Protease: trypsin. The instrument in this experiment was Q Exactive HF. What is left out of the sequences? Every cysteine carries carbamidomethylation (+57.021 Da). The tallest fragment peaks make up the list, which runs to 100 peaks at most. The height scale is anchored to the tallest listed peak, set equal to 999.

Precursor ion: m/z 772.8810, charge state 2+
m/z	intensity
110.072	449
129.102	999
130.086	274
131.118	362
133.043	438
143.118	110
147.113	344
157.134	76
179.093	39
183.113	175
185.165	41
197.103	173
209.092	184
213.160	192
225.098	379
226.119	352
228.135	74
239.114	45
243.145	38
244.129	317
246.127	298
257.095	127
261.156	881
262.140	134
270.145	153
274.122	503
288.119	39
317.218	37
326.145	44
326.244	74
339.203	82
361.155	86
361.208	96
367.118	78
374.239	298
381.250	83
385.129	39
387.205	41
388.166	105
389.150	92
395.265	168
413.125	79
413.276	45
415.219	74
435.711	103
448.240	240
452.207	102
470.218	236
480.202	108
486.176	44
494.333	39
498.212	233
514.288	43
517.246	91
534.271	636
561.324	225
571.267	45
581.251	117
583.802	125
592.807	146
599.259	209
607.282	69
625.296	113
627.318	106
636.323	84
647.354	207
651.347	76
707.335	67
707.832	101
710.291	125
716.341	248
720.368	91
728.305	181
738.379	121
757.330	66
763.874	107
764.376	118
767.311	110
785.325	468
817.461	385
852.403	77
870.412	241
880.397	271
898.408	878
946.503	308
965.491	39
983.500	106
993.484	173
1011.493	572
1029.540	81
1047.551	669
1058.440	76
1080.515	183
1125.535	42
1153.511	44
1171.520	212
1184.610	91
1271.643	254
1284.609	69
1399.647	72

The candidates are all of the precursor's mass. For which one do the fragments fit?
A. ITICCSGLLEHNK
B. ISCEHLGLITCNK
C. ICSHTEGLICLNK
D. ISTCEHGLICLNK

(C)
Matched fragment ions of the b and y series: 4 for A, 7 for B, 23 for C and 13 for D.

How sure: high
Annotated peaks: 147.113 y1+ | 261.156 y2+ | 374.239 y3+ | 534.271 y4+ | 647.354 y5+ | 817.461 y7+ | 946.503 y8+ | 1047.551 y9+ | 1184.610 y10+ | 592.807 y10++ | 1271.643 y11+ | 636.323 y11++ | 716.341 y12++ | 274.122 b2+ | 361.155 b3+ | 498.212 b4+ | 599.259 b5+ | 728.305 b6+ | 785.325 b7+ | 898.408 b8+ | 1011.493 b9+ | 1171.520 b10+ | 1284.609 b11+ | 129.102 y1-H2O+ | 130.086 y1-NH3+ | 243.145 y2-H2O+ | 244.129 y2-NH3+ | 517.246 y4-NH3+ | 1029.540 y9-H2O+ | 583.802 y10-H2O++ | 627.318 y11-H2O++ | 707.335 y12-H2O++ | 707.832 y12-NH3++ | 480.202 b4-H2O+ | 581.251 b5-H2O+ | 710.291 b6-H2O+ | 767.311 b7-H2O+ | 880.397 b8-H2O+ | 993.484 b9-H2O+ | 1153.511 b10-H2O+ | 246.127 a2+ | 470.218 a4+ | 571.267 a5+ | 757.330 a7+ | 870.412 a8+ | 983.500 a9+ | 763.874 p-H2O++ | 197.103 int SH-CO | 225.098 int SH | 228.135 int LN | 239.114 int HT | 288.119 int TEG | 326.145 int SHT | 367.118 int CSH-H2O | 385.129 int CSH | 387.205 int LIC | 388.166 int CLN | 486.176 int CSHT | 110.072 Imm-H | 133.043 Imm-C(cam) | 764.376 p-H2O++ M+1